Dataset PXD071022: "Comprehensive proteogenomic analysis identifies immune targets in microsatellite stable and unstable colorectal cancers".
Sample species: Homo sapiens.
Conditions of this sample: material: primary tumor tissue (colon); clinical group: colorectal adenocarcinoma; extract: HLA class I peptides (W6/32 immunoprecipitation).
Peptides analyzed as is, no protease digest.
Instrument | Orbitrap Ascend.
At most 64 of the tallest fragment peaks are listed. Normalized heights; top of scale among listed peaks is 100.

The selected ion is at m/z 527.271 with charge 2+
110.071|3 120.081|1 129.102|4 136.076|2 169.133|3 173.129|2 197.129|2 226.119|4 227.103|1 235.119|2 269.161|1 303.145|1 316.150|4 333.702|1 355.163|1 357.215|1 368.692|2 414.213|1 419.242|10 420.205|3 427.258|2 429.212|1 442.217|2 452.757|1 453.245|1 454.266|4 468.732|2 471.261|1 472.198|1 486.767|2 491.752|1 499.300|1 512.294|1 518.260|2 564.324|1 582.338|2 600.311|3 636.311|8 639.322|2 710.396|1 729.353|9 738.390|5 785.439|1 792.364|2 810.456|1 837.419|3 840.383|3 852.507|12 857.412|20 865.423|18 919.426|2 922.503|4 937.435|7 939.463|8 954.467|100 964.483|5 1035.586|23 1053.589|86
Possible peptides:
  VPQERQPEA [99%]
PTMs: none | Formula: C44H72N14O16 | Share of listed intensity explained: 45% | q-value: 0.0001 | Protein: E3 ubiquitin-protein ligase RNF216 (RNF216, Q9NWF9) | Measured neutral mass: 1052.527 Da | Residues the ladder does not order: R5-Q6, P7-E8
Labelled peaks: [(169.13, "a2"), (197.13, "b2"), (226.12, "internal PQ"), (227.10, "internal PE"), (316.15, "y3"), (355.16, "internal PQE"), (414.21, "internal QER"), (420.21, "y7-H2O^2+"), (429.21, "y7^2+"), (468.73, "y8-H2O^2+"), (518.26, "parent-H2O^2+"), (600.31, "y5"), (639.32, "internal PQERQ"), (710.40, "a6"), (729.35, "y6"), (738.39, "b6"), (840.38, "y7-NH3"), (857.41, "y7"), (937.44, "y8-NH3"), (954.47, "y8"), (964.48, "b8")]